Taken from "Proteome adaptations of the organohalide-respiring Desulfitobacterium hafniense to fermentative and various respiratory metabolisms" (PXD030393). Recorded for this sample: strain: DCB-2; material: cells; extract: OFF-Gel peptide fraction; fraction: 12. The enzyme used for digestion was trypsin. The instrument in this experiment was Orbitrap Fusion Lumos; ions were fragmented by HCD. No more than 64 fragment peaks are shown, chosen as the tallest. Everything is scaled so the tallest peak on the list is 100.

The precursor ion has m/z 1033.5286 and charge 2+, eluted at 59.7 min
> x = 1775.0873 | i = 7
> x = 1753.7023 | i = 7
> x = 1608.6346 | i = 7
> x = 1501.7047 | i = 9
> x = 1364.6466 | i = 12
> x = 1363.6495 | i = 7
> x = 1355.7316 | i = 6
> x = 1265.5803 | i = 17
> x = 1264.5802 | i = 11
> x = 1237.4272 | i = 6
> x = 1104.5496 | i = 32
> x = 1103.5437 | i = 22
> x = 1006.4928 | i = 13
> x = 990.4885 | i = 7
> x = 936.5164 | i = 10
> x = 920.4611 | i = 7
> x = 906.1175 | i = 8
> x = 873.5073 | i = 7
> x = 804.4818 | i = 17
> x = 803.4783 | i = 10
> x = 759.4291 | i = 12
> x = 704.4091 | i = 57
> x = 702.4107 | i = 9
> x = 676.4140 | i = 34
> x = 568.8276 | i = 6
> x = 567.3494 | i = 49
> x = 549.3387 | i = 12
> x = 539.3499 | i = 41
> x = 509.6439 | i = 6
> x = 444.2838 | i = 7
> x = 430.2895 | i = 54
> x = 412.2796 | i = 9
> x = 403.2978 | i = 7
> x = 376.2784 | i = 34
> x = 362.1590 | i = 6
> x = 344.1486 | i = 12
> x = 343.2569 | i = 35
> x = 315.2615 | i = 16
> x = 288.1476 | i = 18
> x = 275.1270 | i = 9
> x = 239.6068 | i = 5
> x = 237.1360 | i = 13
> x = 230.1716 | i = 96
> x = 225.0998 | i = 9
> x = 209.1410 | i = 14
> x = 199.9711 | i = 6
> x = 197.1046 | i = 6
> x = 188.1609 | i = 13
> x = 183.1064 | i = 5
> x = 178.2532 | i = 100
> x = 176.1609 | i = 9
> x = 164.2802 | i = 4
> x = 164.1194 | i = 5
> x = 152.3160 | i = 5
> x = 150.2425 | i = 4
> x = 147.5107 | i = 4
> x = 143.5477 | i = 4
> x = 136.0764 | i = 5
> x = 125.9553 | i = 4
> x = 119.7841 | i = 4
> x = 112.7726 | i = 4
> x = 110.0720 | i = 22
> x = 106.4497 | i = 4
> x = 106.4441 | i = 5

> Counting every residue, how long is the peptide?
13 amino acid residues.

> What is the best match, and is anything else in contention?
#1 (+229.16)-LSHHVC(+57.02)PSC(+57.02)GYYK(+229.16) | secure, 99%

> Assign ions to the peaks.
y(1)+ (376.2784) | y(3)+ (702.4107) | y(4)+ (759.4291) | y(6)+ (1006.4928) | y(7)+ (1103.5437) | b(1)+ (343.2569) | b(2)+ (430.2895) | b(3)+ (567.3494) | b(4)+ (704.4091) | b(5)+ (803.4783) | b(10)+ (1364.6466) | b(2)-H2O+ (412.2796) | b(3)-H2O+ (549.3387) | a(1)+ (315.2615) | a(3)+ (539.3499) | a(4)+ (676.4140) | int. SH-CO (197.1046) | int. HV-CO (209.1410) | int. SH (225.0998) | int. HV (237.1360) | int. HH (275.1270) | int. SHH-H2O (344.1486) | int. SHH (362.1590) | imm(H) (110.0720) | imm(Y) (136.0764) | cleaved tag (230.1716)

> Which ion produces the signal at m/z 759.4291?
m/z 759.4291 is identified as y(4)+, representing the last 4 residues (GYYK), charge 1+.

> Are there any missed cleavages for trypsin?
Count: 0.